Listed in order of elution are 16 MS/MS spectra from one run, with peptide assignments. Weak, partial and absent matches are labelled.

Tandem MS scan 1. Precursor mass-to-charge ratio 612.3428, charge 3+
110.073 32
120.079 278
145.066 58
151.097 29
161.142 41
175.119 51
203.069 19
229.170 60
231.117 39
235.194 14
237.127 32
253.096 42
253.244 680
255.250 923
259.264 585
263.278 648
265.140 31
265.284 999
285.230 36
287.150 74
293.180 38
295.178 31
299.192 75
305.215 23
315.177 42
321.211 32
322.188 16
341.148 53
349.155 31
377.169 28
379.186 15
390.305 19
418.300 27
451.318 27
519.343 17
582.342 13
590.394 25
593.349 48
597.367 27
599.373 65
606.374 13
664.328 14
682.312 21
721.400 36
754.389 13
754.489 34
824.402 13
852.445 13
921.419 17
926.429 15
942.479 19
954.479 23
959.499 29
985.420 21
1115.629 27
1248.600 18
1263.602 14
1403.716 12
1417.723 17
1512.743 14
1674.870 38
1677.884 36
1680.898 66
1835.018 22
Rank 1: (tmtpro)-ITSDTSGDFRK(tmtpro), toss-up, 60%
Annotation: 120.08 (imm(F)), 305.22 (tag ion), 390.31 (a1), 418.30 (b1), 451.32 (y1), 519.34 (b2), 590.39 (y2-NH3), 606.37 (b3), 721.40 (b4), 754.49 (y3), 1417.72 (y10), 1835.02 (parent)

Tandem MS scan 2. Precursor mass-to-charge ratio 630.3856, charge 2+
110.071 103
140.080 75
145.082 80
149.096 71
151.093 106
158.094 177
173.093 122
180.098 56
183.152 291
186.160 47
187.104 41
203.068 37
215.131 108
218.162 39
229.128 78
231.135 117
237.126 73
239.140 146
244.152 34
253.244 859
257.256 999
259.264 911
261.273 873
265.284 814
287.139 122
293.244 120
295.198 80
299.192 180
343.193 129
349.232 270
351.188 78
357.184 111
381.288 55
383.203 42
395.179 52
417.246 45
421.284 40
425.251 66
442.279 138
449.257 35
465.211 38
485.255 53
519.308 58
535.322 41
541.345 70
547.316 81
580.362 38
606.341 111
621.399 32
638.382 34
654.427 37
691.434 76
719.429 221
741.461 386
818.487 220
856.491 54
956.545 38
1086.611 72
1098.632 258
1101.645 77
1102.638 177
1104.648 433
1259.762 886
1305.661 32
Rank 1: (tmtpro)-VDSLVPIGR, likely, 80%
Annotation: 158.09 (y1-NH3), 425.25 (y4-NH3), 442.28 (y4), 519.31 (b2), 541.35 (y5), 606.34 (b3), 654.43 (y6), 691.43 (a4), 719.43 (b4), 741.46 (y7), 818.49 (b5), 856.49 (y8), 1259.76 (parent)

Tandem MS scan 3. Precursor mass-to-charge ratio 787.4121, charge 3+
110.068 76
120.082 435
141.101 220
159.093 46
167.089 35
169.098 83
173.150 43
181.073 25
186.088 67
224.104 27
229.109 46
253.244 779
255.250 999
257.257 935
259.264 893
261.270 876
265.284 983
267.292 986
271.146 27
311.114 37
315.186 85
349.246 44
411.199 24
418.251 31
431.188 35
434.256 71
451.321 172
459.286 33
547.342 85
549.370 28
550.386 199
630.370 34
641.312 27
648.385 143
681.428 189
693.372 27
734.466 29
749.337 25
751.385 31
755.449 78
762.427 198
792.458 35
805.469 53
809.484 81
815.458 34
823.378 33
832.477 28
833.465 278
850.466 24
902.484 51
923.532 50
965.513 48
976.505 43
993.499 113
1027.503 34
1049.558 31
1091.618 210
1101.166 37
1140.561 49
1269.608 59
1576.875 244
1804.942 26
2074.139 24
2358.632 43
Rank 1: (tmtpro)-EITNAC(cam)FEPANQMVK(tmtpro), near certain, 99%
Annotation: 120.08 (imm(F)), 411.20 (internal-PANQ), 434.26 (b1), 451.32 (y1), 547.34 (b2), 550.39 (y2), 630.37 (b3-H2O), 648.39 (b3), 681.43 (y3), 762.43 (b4), 792.46 (y4-NH3), 805.47 (a5), 809.48 (y4), 815.46 (b5-H2O), 833.47 (b5), 923.53 (y5), 993.50 (b6), 1091.62 (y7), 1140.56 (b7), 1269.61 (b8)

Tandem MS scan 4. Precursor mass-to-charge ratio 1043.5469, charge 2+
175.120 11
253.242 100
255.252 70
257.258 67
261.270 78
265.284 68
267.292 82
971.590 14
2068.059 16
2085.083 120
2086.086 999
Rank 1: (tmtpro)-TNAVVTVPAYFNDSQR, toss-up, 60%
Annotation: 175.12 (y1), 971.59 (b7-H2O), 2086.09 (parent)

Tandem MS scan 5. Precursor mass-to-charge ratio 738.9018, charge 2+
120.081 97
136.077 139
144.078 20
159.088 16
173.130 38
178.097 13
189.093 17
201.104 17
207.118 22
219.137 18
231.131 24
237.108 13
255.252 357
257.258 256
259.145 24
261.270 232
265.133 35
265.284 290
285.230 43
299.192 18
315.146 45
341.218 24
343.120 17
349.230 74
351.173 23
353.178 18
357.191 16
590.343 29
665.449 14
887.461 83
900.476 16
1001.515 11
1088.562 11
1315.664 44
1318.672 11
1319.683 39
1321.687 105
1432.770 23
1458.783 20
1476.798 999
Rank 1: (tmtpro)-GIDFYTSITR, toss-up, 60%
Annotation: 120.08 (imm(F)), 136.08 (imm(Y)), 259.15 (y2-NH3), 590.34 (b3), 887.46 (y7), 900.48 (b5), 1001.52 (b6), 1088.56 (b7), 1476.80 (parent)

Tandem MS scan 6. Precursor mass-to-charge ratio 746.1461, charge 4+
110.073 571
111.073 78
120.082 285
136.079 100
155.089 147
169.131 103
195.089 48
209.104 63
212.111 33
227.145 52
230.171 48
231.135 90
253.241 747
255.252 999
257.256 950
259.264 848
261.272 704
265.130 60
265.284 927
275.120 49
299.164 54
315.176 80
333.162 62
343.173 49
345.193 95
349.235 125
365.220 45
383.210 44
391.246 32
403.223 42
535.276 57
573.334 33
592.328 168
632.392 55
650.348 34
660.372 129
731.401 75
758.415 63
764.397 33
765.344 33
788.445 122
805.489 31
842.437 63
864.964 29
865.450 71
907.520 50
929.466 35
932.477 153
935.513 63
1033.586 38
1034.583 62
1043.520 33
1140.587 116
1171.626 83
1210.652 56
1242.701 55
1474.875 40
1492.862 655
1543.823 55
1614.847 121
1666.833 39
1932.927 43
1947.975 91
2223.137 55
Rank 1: (tmtpro)-EGTPVFVHAGPFANIAHGNSSIIADR, near certain, 99%
Annotation: 110.07 (imm(H)), 120.08 (imm(F)), 343.17 (y3-H2O), 535.28 (y10++), 592.33 (b3), 650.35 (b10++), 788.45 (b5), 864.96 (b14++), 907.52 (a6), 932.48 (y9), 935.51 (b6), 1034.58 (b7), 1140.59 (y11), 1171.63 (b8), 1242.70 (b9), 1543.82 (b12), 1614.85 (b13), 1947.98 (y19)

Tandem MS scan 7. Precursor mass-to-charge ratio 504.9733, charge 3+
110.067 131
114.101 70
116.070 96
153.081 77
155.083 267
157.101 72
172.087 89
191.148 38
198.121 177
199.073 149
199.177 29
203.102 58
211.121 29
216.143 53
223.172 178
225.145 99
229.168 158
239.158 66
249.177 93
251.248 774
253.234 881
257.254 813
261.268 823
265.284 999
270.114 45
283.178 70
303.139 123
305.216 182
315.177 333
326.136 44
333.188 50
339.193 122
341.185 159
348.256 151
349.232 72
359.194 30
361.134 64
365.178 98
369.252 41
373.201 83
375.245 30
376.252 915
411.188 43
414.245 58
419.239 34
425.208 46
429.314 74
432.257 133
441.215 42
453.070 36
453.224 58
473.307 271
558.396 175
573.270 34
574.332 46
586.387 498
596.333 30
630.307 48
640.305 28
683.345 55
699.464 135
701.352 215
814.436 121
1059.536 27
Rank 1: unassigned

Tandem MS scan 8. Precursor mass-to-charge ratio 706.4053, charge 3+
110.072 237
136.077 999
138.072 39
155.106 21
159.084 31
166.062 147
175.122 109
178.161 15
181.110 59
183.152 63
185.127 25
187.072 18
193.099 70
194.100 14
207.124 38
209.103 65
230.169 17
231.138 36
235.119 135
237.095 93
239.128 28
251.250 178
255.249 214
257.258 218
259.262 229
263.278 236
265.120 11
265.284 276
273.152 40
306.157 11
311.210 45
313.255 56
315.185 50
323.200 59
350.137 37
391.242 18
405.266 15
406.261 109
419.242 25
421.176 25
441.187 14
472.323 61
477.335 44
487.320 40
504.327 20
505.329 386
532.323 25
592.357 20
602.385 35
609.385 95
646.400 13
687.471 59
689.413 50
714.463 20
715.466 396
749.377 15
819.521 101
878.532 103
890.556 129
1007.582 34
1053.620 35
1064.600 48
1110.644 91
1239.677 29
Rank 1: (tmtpro)-TVPIYEGYALPHAILR, near certain, 99%
Annotation: 110.07 (imm(H)), 136.08 (imm(Y)), 175.12 (y1), 181.11 (internal-HA-CO), 185.13 (internal-AL), 187.07 (internal-EG), 207.12 (internal-PH-CO), 209.10 (internal-HA), 235.12 (internal-PH), 306.16 (internal-PHA), 350.14 (internal-YEG), 406.26 (b1), 419.24 (internal-ALPH), 472.32 (y4), 477.34 (a2), 487.32 (b2-H2O), 505.33 (b2), 532.32 (internal-PHAIL), 592.36 (y5-NH3), 602.39 (b3), 609.39 (y5), 687.47 (a4), 689.41 (y6-NH3), 715.47 (b4), 819.52 (y7), 878.53 (b5), 890.56 (y8), 1007.58 (b6), 1053.62 (y9), 1064.60 (b7), 1110.64 (y10), 1239.68 (y11)

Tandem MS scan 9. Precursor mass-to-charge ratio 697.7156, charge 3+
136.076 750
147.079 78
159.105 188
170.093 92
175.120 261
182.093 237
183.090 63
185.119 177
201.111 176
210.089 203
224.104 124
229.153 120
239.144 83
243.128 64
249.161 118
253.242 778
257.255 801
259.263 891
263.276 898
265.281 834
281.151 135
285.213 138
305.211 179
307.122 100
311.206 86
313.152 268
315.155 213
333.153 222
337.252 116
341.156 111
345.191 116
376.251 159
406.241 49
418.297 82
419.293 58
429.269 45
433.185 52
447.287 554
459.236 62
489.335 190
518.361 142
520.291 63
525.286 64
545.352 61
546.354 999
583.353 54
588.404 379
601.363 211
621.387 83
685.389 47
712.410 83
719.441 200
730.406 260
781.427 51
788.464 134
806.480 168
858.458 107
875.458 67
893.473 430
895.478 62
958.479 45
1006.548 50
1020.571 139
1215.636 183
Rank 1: (tmtpro)-AAVPSGAST(-h2o)GIYEALELR, long shot, 20%; (tmtpro)-AAVPSGAS(-h2o)TGIYEALELR, long shot, 10%; (tmtpro)-AAVPS(-h2o)GASTGIYEALELR, long shot, 5%
Too few site-determining ions to place the modification firmly.
Annotation (best match): 136.08 (imm(Y)), 175.12 (y1), 305.21 (tag ion), 313.15 (internal-PSGA), 376.25 (b1), 419.29 (a2), 447.29 (b2), 518.36 (a3), 546.35 (b3), 583.35 (y5-H2O), 601.36 (y5), 730.41 (y6), 858.46 (y17++), 875.46 (y7-H2O), 893.47 (y7), 1006.55 (y8), 1215.64 (y11-H2O)

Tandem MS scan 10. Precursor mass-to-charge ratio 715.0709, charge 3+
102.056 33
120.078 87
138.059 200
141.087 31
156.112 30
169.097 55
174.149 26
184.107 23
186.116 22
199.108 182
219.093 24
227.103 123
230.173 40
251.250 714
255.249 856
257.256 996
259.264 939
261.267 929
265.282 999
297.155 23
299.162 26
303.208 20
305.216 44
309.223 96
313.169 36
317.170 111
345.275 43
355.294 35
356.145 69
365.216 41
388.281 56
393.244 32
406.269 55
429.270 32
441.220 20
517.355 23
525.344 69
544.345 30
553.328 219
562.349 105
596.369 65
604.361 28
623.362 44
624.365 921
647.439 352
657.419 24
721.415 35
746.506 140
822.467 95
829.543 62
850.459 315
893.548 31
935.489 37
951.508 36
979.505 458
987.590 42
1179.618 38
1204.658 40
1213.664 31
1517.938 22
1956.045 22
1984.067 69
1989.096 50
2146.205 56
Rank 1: (tmtpro)-TFAPEEISAM(ox)VLT(-h2o)K(tmtpro), very likely, 90%
Annotation: 102.06 (imm(E)), 120.08 (imm(F)), 305.22 (tag ion), 356.15 (internal-PEE), 553.33 (b2), 596.37 (a3), 624.37 (b3), 647.44 (y3), 721.42 (b4), 746.51 (y4), 822.47 (a5), 829.54 (y5-CH4SO), 850.46 (b5), 893.55 (y5), 951.51 (a6), 979.51 (b6), 1179.62 (b8)

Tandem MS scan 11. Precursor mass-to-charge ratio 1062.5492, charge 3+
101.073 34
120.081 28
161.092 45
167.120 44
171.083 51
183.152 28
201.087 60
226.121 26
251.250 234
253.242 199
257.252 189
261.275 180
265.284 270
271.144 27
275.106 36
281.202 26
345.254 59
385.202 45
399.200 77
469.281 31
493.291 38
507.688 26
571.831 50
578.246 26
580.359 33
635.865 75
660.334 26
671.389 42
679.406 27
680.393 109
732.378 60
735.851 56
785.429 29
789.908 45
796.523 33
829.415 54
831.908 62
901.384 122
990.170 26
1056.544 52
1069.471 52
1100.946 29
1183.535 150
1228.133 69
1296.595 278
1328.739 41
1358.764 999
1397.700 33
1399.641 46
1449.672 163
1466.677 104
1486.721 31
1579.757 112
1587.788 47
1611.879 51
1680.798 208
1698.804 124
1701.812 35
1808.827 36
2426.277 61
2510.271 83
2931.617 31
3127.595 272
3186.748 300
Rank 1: (tmtpro)-FC(cam)C(cam)EPAGGLTSLTEPPK(tmtpro)GPGFGVQA, very likely, 90%
Annotation: 120.08 (imm(F)), 201.09 (y2-NH3), 901.38 (b4), 1056.54 (parent-H2O+++), 1069.47 (b6), 1296.60 (b9), 1358.76 (y11), 1397.70 (b21-H2O++), 1466.68 (b11-H2O), 1579.76 (b12-H2O), 1680.80 (b13-H2O), 1698.80 (b13)

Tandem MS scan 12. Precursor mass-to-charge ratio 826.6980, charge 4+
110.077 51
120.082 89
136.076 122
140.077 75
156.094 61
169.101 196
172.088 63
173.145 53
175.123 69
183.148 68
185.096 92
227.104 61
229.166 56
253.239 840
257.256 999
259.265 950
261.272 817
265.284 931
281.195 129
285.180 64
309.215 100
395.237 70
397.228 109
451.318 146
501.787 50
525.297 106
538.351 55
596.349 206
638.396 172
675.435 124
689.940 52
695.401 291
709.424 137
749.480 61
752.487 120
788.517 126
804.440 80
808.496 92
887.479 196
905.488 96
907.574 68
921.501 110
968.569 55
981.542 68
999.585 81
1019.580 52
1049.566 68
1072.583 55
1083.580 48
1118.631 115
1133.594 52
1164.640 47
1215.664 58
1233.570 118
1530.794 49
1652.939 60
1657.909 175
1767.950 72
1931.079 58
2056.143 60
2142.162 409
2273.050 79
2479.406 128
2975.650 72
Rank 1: (tmtpro)-GYLGPEQLPDCLK(tmtpro)GCDVVVIPAGVPR, very likely, 90%
Annotation: 136.08 (imm(Y)), 525.30 (b2), 596.35 (y6), 638.40 (b3), 695.40 (b4), 709.42 (y7), 808.50 (y8), 907.57 (y9), 921.50 (b6), 981.54 (y25+++), 1049.57 (b7), 1083.58 (b15-NH3++), 2142.16 (y18)

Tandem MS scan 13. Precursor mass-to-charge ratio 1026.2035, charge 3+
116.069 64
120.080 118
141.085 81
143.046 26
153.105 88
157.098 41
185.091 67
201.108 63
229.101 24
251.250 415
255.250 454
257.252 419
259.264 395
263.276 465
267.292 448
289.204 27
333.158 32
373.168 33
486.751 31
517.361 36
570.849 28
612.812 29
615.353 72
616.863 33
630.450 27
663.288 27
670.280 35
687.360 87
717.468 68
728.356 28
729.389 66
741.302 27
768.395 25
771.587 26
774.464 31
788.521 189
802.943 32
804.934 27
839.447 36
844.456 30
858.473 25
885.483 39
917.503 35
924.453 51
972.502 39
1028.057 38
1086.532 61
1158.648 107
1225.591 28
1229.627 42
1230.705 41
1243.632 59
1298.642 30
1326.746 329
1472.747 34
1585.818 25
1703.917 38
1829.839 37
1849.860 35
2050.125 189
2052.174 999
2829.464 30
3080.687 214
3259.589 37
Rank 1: (tmtpro)-VIISAPSADAPMFVMGVNQDK(tmtpro)YD, very likely, 90%
Annotation: 120.08 (imm(F)), 486.75 (y5++), 517.36 (b2), 612.81 (y8-H2O++), 630.45 (b3), 728.36 (y10-NH3++), 788.52 (b5), 924.45 (y13++), 972.50 (y5), 1086.53 (y6), 1158.65 (b9), 1225.59 (y8-NH3), 1326.75 (b11), 1472.75 (y10), 1703.92 (b14)

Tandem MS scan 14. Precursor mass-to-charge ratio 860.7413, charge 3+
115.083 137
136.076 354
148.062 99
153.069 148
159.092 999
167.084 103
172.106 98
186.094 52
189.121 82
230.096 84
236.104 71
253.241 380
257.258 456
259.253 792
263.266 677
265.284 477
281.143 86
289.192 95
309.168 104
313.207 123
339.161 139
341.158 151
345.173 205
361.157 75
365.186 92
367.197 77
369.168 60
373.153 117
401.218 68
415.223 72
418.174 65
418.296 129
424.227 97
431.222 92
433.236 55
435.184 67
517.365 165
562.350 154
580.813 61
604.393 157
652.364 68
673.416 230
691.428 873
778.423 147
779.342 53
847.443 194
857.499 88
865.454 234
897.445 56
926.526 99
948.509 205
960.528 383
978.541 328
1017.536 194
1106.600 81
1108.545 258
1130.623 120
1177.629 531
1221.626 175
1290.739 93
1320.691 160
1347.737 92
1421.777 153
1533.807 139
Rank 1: (tmtpro)-LVSSPC(cam)C(cam)IVTSTYGWTANME, very likely, 90%
Annotation: 136.08 (imm(Y)), 148.06 (y1), 159.09 (imm(W)), 418.17 (internal-TANM), 418.30 (b1), 517.37 (b2), 604.39 (b3), 673.42 (b4-H2O), 691.43 (b4), 948.51 (b6), 1108.55 (b7), 1221.63 (b8), 1320.69 (b9)

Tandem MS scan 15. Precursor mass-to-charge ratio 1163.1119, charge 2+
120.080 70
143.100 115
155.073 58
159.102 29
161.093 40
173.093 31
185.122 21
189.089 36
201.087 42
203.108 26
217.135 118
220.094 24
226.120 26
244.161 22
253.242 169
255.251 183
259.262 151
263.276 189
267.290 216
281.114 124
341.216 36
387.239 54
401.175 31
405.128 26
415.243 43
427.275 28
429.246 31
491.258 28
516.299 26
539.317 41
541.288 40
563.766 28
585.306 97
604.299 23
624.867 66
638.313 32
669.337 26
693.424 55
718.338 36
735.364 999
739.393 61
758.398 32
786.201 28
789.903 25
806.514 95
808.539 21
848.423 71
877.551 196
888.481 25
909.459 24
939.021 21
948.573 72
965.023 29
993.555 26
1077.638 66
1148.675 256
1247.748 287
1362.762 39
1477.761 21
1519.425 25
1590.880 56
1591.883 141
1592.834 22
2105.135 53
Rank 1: (tmtpro)-QFLLAAEAVDDIPFGITSN, near certain, 99%
Annotation: 120.08 (imm(F)), 161.09 (internal-TS-CO), 173.09 (internal-AE-CO), 189.09 (internal-TS), 201.09 (internal-AE), 220.09 (y2), 638.31 (y6), 693.42 (b3), 718.34 (y7-NH3), 735.36 (y7), 806.51 (b4), 877.55 (b5), 948.57 (b6), 1077.64 (b7), 1148.68 (b8), 1247.75 (b9), 1362.76 (b10), 1477.76 (b11), 1590.88 (b12)

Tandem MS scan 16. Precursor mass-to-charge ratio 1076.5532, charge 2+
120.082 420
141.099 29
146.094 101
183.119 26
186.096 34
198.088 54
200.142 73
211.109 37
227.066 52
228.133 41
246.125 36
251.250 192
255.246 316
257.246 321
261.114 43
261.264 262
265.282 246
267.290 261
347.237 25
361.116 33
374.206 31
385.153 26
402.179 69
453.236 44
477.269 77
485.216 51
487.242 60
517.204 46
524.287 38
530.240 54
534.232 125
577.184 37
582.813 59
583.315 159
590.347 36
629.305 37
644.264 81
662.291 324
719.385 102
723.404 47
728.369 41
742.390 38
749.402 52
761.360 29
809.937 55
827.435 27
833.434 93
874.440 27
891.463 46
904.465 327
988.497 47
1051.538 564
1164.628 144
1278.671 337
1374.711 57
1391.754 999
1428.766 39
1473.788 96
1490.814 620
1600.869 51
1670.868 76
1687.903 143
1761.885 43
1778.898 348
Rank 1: (tmtpro)-GDLENAFLNLVQC(cam)IQN, near certain, 99%
Annotation: 120.08 (imm(F)), 228.13 (internal-LN), 374.21 (y3), 402.18 (internal-QC(cam)I), 477.27 (b2), 517.20 (y4-NH3), 530.24 (internal-QC(cam)IQ), 534.23 (y4), 590.35 (b3), 662.29 (y5), 719.39 (b4), 761.36 (y6), 833.43 (b5), 874.44 (y7), 904.47 (b6), 988.50 (y8), 1051.54 (b7), 1164.63 (b8), 1278.67 (b9), 1374.71 (b10-NH3), 1391.75 (b10), 1473.79 (b11-NH3), 1490.81 (b11), 1600.87 (b12-H2O), 1761.89 (b13-NH3), 1778.90 (b13)

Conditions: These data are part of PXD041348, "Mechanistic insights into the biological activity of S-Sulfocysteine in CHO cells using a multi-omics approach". The sample comes from Cricetulus griseus. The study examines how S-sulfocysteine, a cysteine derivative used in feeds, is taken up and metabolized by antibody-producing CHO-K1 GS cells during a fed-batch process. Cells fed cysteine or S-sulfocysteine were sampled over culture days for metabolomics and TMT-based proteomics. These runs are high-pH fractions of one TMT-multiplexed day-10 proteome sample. Proteolysis: trypsin. Measured on timsTOF Pro.